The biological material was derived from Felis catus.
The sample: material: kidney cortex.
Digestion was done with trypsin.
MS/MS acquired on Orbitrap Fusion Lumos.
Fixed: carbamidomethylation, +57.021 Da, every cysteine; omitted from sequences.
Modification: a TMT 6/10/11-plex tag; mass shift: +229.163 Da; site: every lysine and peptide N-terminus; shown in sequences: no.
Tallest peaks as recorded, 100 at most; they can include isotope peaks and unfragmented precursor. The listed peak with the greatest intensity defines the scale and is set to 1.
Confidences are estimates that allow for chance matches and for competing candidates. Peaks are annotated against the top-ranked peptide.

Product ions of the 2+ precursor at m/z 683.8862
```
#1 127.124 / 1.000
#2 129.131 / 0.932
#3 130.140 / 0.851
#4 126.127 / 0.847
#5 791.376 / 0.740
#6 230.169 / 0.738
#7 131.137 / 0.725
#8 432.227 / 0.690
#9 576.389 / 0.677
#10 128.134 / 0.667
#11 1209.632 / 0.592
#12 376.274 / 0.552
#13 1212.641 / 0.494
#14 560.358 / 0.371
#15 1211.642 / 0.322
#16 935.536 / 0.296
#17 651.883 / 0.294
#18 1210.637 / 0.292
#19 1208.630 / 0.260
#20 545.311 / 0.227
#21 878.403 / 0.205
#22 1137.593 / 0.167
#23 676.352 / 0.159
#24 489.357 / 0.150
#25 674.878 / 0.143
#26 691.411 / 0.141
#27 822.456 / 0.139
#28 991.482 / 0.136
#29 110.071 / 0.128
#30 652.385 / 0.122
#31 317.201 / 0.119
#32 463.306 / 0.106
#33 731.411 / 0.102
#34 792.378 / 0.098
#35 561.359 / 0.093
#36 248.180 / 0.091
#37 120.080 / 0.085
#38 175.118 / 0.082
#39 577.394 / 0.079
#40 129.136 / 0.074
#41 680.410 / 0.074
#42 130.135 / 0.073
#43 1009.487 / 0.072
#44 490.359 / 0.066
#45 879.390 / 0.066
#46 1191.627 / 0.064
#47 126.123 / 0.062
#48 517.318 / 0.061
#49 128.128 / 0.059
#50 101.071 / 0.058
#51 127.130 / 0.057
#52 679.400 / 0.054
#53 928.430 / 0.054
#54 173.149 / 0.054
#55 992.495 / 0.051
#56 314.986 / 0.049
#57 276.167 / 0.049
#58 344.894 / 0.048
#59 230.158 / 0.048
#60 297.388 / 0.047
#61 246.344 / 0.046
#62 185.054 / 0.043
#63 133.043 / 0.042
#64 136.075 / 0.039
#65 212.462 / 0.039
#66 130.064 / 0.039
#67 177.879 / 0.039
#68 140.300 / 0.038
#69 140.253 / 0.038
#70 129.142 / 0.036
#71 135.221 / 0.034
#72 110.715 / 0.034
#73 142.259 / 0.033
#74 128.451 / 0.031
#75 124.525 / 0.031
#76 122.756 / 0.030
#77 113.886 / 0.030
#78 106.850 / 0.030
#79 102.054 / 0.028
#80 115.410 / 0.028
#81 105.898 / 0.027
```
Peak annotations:
ion	m/z
y1 +K	376.274
y2 +L	489.357
y3 +S	576.389
y4 +D	691.411
y5 +M	822.456
y6 +I	935.536
b1 +S	317.201
b2 +D	432.227
b3 +I	545.311
b4 +M	676.352
b5 +D	791.376
b6 +S	878.403
b7 +L	991.482
a3	517.318
p-H2O^2	674.878
tag ion	230.169
reporter	126.123
reporter	126.127
reporter	127.124
reporter	127.130
reporter	128.128
reporter	128.134
reporter	129.131
reporter	129.136
reporter	129.142
reporter	130.135
reporter	130.140
reporter	131.137
y2 iso1	490.359
y3 iso1	577.394
b5 iso1	792.378
Matches:
1. SDIMDSLK 0.99
Calculated mass: 1365.7579 Da | Precursor mass error: -0.1 ppm | Matched intensity: 68% | Bond coverage: 7 of 7 | Protein match: glucuronosyltransferase (UGT3A2, A0ABI7Y1P7) | Protein's organism: Felis catus | Precursor neutral mass: 1365.758 Da